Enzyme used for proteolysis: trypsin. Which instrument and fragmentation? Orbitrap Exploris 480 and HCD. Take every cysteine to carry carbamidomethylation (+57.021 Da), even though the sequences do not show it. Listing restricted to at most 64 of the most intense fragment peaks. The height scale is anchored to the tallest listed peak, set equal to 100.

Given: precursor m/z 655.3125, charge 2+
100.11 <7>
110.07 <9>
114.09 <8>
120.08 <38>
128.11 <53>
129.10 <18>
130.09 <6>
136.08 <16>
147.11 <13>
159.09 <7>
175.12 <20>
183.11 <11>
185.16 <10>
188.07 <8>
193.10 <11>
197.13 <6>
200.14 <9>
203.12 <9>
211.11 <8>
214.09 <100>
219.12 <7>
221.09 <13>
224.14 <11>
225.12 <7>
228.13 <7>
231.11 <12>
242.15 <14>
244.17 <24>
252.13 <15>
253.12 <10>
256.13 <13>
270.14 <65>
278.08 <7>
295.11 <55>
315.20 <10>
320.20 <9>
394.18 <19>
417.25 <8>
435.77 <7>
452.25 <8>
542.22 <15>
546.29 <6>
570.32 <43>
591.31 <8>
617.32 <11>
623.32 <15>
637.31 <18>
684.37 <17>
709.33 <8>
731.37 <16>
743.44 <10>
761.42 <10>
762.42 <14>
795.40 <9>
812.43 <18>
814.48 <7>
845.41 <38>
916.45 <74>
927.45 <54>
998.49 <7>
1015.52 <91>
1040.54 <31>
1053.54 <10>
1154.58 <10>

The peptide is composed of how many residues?
Residues: 11.

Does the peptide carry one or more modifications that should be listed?
Yes (oxidation on M2).

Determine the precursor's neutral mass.
1308.610 Da; that is (m/z − 1.00728) times 2.

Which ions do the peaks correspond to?
175.12 is y1; 417.25 is y3; 546.29 is y4; 617.32 is y5; 731.37 is y6; 845.41 is y7; 916.45 is y8; 1015.52 is y9; 295.11 is b2; 394.18 is b3; 998.49 is y9-17; 231.11 is b2-64; 623.32 is prec-64^2; 120.08 is immonium F

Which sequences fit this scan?
FM[Oxidation]VANNAELER
Certainty: 99%
Lower-ranked matches: none in contention

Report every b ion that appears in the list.
b2 and b3.

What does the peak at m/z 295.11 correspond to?
The identity of the m/z 295.11 peak is b2: the first 2 residues (FM), charge 1+.

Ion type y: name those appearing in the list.
y1, y3, y4, y5, y6, y7, y8 and y9.